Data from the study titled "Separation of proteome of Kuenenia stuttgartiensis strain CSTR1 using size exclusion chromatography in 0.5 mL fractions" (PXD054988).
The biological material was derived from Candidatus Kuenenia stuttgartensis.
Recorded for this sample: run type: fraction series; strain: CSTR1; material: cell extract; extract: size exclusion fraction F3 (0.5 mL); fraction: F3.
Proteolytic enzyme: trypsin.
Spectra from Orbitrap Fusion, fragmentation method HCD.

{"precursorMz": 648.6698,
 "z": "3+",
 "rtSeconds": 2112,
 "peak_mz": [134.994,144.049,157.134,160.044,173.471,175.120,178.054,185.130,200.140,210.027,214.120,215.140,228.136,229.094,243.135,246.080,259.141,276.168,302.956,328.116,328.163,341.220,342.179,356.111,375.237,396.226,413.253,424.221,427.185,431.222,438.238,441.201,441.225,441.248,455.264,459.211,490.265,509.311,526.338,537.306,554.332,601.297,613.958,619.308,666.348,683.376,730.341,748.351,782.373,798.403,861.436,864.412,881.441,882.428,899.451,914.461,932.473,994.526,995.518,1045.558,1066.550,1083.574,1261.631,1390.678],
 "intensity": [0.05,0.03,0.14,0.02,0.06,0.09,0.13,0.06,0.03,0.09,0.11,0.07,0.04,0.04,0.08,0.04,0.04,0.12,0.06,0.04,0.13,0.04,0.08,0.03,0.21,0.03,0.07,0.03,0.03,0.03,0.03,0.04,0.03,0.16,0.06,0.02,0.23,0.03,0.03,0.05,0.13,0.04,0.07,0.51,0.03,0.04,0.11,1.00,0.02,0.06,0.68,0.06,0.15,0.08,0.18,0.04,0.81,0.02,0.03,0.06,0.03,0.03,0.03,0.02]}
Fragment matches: 175.12: y1 +R, 276.17: y2 +T, 375.24: y3 +V, 490.27: y4 +D, 619.31: y5 +E, 748.35: y6 +E, 861.44: y7 +I, 431.22: y7(2+), 932.47: y8 +A, 1045.56: y9 +I, 1261.63: y11 +DT, 1390.68: y12 +E, 214.12: b2 +VN, 328.16: b3 +N, 441.25: b4 +L, 554.33: b5 +I, 683.38: b6 +E, 798.40: b7 +D, 899.45: b8 +T, 1083.57: b10 +IA, 259.14: y2-17, 601.30: y5-18, 730.34: y6-18, 914.46: y8-18, 424.22: b4-17, 537.31: b5-17, 666.35: b6-17, 881.44: b8-18, 882.43: b8-17, 994.53: b9-18, 995.52: b9-17, 1066.55: b10-17, 413.25: a4, 526.34: a5, 157.13: int(IA-28), 185.13: int(IA), 200.14: int(NL-28), 215.14: int(TI), 228.14: int(NL), 229.09: int(NN), 243.14: int(IE), 341.22: int(NLI), 342.18: int(NNL), 455.26: int(NNLI), 459.21: int(IEDT)
Suggested sequence: VNNLIEDTIAIEEDVTR (prob. 99%)
PTMs: none
Mass error: +1.4 ppm
Bonds covered: 15 of 16
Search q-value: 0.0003
Species: Kuenenia stuttgartiensis
Measured neutral mass: 1942.988 Da
Residues the ladder does not order: V1-N2